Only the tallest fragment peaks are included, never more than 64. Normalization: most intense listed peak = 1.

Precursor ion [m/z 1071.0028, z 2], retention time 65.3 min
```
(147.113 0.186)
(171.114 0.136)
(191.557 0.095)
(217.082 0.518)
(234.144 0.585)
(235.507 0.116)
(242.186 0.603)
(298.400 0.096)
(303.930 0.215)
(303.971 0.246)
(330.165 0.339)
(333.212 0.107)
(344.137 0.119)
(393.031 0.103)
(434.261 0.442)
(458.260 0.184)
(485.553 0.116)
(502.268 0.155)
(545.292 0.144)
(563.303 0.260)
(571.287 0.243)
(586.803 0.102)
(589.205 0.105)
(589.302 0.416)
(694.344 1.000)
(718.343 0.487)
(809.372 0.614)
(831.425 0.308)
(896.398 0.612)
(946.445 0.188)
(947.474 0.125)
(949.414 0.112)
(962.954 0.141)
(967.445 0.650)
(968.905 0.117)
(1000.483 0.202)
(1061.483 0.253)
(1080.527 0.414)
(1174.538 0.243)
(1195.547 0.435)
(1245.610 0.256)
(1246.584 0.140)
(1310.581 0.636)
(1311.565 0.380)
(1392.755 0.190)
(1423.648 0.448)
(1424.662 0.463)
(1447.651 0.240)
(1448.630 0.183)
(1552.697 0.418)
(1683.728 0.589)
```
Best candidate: SELKMEIDDLASN[+0.9840]METVSK
Match confidence: almost certain, 99%
Close rivals: -
PTMs: deamidation on N13
Error: -0.2 ppm
Intensity explained: 80%
Bonds covered: 17 of 18
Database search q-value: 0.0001
Protein match: Myosin-4 (Myh4, Q5SX39)
Location: 1226-1244
Taxon: Mus musculus
Order not shown by the fragments: S1-E2
Peak annotations:
```
(147.113 0.186) (y_1)
(171.114 0.136) (unassigned)
(191.557 0.095) (unassigned)
(217.082 0.518) (b_2)
(234.144 0.585) (y_2)
(235.507 0.116) (unassigned)
(242.186 0.603) (LK internal)
(298.400 0.096) (unassigned)
(303.930 0.215) (unassigned)
(303.971 0.246) (unassigned)
(330.165 0.339) (b_3)
(333.212 0.107) (y_3)
(344.137 0.119) (unassigned)
(393.031 0.103) (unassigned)
(434.261 0.442) (y_4)
(458.260 0.184) (b_4)
(485.553 0.116) (unassigned)
(502.268 0.155) (ELKM internal)
(545.292 0.144) (y_5-H2O)
(563.303 0.260) (y_5)
(571.287 0.243) (b_5-H2O)
(586.803 0.102) (unassigned)
(589.205 0.105) (unassigned)
(589.302 0.416) (b_5)
(694.344 1.000) (y_6)
(718.343 0.487) (b_6)
(809.372 0.614) (y_7)
(831.425 0.308) (b_7)
(896.398 0.612) (y_8)
(946.445 0.188) (b_8)
(947.474 0.125) (unassigned)
(949.414 0.112) (y_9-H2O)
(962.954 0.141) (y_17^2+)
(967.445 0.650) (y_9)
(968.905 0.117) (unassigned)
(1000.483 0.202) (unassigned)
(1061.483 0.253) (b_9)
(1080.527 0.414) (y_10)
(1174.538 0.243) (unassigned)
(1195.547 0.435) (y_11)
(1245.610 0.256) (b_11)
(1246.584 0.140) (unassigned)
(1310.581 0.636) (y_12)
(1311.565 0.380) (unassigned)
(1392.755 0.190) (unassigned)
(1423.648 0.448) (y_13)
(1424.662 0.463) (y_13 isotope)
(1447.651 0.240) (b_13)
(1448.630 0.183) (unassigned)
(1552.697 0.418) (y_14)
(1683.728 0.589) (y_15)
```

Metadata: Sample: Mus musculus. Protease for the digest: trypsin. Fragment spectra were generated by HCD and measured on Q Exactive HF.